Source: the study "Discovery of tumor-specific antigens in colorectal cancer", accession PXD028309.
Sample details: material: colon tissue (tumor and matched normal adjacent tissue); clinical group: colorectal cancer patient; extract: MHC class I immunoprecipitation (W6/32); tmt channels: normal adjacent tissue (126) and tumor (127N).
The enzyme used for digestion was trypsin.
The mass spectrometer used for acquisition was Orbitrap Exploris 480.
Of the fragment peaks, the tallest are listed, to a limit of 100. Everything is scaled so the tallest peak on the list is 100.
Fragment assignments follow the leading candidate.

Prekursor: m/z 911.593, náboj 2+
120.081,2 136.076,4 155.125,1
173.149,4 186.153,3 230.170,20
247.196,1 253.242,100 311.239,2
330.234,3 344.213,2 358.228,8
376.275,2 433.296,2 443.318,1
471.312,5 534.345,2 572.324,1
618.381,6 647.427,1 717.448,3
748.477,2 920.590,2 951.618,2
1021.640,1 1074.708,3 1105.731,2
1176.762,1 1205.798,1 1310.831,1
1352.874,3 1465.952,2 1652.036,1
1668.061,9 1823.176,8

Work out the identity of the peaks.
- 376.275: y(1) +K[TMT6plex]
- 433.296: y(2) +G
- 534.345: y(3) +T
- 647.427: y(4) +L
- 748.477: y(5) +T
- 1105.731: y(6) +K[TMT6plex]
- 358.228: b(1) +[TMT6plex]-Q
- 471.312: b(2) +I
- 618.381: b(3) +F
- 717.448: b(4) +V
- 1074.708: b(5) +K[TMT6plex]
- 330.234: a(1)
- 443.318: a(2)
- 120.081: imm F
- 230.170: whole tag

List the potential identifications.
[TMT6plex]-QIFVK[TMT6plex]TLTGK[TMT6plex]
Confidence: 99%